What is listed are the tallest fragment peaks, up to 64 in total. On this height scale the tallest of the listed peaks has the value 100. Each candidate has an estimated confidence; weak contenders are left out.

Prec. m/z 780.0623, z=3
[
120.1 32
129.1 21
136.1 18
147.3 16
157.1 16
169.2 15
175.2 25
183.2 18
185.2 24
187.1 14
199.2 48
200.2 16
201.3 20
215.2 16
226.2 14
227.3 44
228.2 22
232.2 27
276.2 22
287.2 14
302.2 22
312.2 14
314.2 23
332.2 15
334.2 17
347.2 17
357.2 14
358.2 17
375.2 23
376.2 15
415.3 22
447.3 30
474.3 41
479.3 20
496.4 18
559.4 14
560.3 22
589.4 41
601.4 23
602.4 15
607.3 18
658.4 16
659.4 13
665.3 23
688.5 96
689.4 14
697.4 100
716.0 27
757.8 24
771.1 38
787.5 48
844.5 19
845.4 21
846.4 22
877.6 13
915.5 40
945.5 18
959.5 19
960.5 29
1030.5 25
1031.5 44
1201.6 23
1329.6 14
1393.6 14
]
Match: IDM[+15.9949]ALTQGVPSFM[+15.9949]QVVDVVTR (0.99)
Modified residues: oxidation on M3 and oxidation on M13
Elemental formula: C101H168N26O33S2
Theoretical neutral mass: 2337.1709 Da
Precursor error: -2.5 ppm
Matched intensity: 40%
Bonds covered: 12 of 20
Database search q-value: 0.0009
Measured neutral mass: 2337.165 Da
Labelled peaks: y1 = 175.2 | y2 = 276.2 | y3 = 375.2 | y4 = 474.3 | y5 = 589.4 | y6 = 688.5 | y7 = 787.5 | y8 = 915.5 | y12²⁺ = 697.4 | b4 = 447.3 | b5 = 560.3 | b8 = 846.4 | b9 = 945.5 | y1-H2O = 157.1 | a2 = 201.3 | y3-NH3 or b3-H2O = 358.2 | imm F = 120.1 | y6 M+1 = 689.4

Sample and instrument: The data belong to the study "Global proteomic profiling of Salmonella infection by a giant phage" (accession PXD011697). Sample details: organism: Salmonella enterica serovar Typhimurium; material: cells; medium: M9CA medium with glucose. The enzyme used for digestion was trypsin. Which instrument? Orbitrap Fusion Lumos. Fragments were measured at unit resolution, so match them within 0.5 m/z.